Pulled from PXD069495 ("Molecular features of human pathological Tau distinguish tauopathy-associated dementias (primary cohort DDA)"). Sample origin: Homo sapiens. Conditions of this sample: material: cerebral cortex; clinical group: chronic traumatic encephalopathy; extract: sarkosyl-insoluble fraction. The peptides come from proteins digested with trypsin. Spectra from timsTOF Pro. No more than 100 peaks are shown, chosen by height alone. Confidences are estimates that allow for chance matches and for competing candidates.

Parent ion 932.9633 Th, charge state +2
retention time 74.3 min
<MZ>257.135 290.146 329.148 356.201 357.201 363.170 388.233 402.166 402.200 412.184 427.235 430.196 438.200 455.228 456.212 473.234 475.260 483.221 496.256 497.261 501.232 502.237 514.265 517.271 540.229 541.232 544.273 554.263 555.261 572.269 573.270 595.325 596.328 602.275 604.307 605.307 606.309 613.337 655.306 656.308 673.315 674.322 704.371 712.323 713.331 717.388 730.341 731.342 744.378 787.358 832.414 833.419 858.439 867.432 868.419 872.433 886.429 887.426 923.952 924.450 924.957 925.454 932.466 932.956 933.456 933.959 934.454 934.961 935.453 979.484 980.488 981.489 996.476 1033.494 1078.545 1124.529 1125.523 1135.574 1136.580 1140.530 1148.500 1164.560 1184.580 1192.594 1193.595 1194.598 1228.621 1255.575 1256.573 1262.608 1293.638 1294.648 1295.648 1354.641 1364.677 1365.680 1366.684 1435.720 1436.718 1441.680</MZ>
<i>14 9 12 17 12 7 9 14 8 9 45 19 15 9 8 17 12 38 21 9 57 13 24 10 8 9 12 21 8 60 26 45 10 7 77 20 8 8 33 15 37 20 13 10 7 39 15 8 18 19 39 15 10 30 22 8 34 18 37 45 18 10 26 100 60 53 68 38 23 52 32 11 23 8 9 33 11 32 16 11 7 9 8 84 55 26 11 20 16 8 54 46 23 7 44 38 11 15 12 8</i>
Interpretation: GGVDTAATGGVFDISNLDR - near certain, 99%
Calculated monoisotopic mass: 1863.8963 Da
Backbone bonds with an ion: 13 of 18
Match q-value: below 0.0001
Species: Homo sapiens
Precursor neutral mass: 1863.912 Da
Peptide ends: one end was not made by the enzyme
Assignments: 290.146 y2; 329.148 b4; 402.200 a5; 412.184 b5-H2O; 430.196 b5; 473.234 a6; 483.221 b6-H2O; 501.232 b6; 502.237 b6 13C; 517.271 y4; 544.273 a7; 554.263 b7-H2O; 555.261 b7-H2O 13C; 572.269 b7; 573.270 b7 13C; 604.307 y5; 605.307 y5 13C; 606.309 y5 13C2; 655.306 b8-H2O; 656.308 b8-H2O 13C; 673.315 b8; 674.322 b8 13C; 712.323 b9-H2O; 713.331 b9-H2O 13C; 717.388 y6; 730.341 b9; 731.342 b9 13C; 787.358 b10; 832.414 y7; 833.419 y7 13C; 867.432 y17-NH3^2+; 868.419 b11-H2O; 886.429 b11; 887.426 b11 13C; 923.952 precursor-H2O^2+; 924.450 precursor-NH3^2+; 924.957 precursor-NH3^2+ 13C; 925.454 precursor-NH3^2+ 13C2; 932.956 precursor^2+; 933.456 precursor^2+ 13C; 933.959 precursor^2+ 13C2; 934.454 precursor^2+ 13C3; 979.484 y8; 980.488 y8 13C; 981.489 y8 13C2; 1033.494 b12; 1078.545 y9; 1135.574 y10; 1136.580 y10 13C; 1192.594 y11; 1193.595 y11 13C; 1194.598 y11 13C2; 1293.638 y12; 1294.648 y12 13C; 1295.648 y12 13C2; 1364.677 y13; 1365.680 y13 13C; 1366.684 y13 13C2; 1435.720 y14; 1436.718 y14 13C